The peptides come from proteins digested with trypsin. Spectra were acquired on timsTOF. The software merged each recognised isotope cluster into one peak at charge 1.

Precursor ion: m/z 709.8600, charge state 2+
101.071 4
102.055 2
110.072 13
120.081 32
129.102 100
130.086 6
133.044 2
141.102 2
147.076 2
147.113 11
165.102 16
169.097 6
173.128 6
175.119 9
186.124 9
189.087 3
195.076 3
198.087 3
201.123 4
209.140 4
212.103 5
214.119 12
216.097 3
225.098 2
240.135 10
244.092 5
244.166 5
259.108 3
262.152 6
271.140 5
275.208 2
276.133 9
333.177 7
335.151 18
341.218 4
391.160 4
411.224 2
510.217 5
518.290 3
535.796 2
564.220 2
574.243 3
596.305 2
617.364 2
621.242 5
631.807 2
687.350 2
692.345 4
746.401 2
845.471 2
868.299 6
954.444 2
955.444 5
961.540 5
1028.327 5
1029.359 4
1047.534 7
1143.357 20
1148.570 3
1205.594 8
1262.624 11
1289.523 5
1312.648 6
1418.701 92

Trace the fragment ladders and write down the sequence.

Precursor m/z 709.8600, charge 2+, neutral mass 1417.705 Da.

y series from the C-terminal end, starting value H2O + H+ (19.018):
y1 147.113: +128.095 = K
y2 275.208: +128.095 = K
y4 518.290: +243.082 = a gap (could be D + Q, or E + N, or G + W, in either order)
y5 617.364: +99.074 = V
y6 746.401: +129.037 = E
y7 845.471: +99.070 = V
y9 1047.534: +202.063 = a gap (could be A + M, or D + S, in either order)
y10 1148.570: +101.036 = T
y11 1205.594: +57.024 = G
y12 1262.624: +57.030 = G
From the final y ion to the full peptide (MH+): 156.09 = V with the terminal +57.02

b series from the N-terminal end, starting value H+ (1.007):
b2 214.119: +213.112 = a gap (could be G + R, or N + V, in either order)
b3 271.140: +57.021 = G
b? 574.243: +303.103 = a stretch that the mass alone does not identify

Partial sequence: [Carbamidomethyl]-VGGT[gap 202.063]VEV[gap 243.082]KK.

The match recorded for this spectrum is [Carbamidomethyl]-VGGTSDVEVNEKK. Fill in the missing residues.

SD accounts for the 202.063 gap (calc. 202.059).
NE accounts for the 243.082 gap (calc. 243.086).
Total: 1417.705 Da calculated, 1417.705 Da from the precursor.

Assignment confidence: 85%
Identified fragments: 102.055 = immonium E, 129.102 = a1, 130.086 = y1-NH3, 147.113 = y1, 186.124 = a2, 198.087 = int. GGT-H2O, 214.119 = b2, 216.097 = int. GGT, 271.140 = b3, 275.208 = y2, 518.290 = y4, 574.243 = b6, 617.364 = y5, 631.807 = y12^2+, 746.401 = y6, 845.471 = y7, 1047.534 = y9, 1148.570 = y10, 1205.594 = y11, 1262.624 = y12, 1418.701 = prec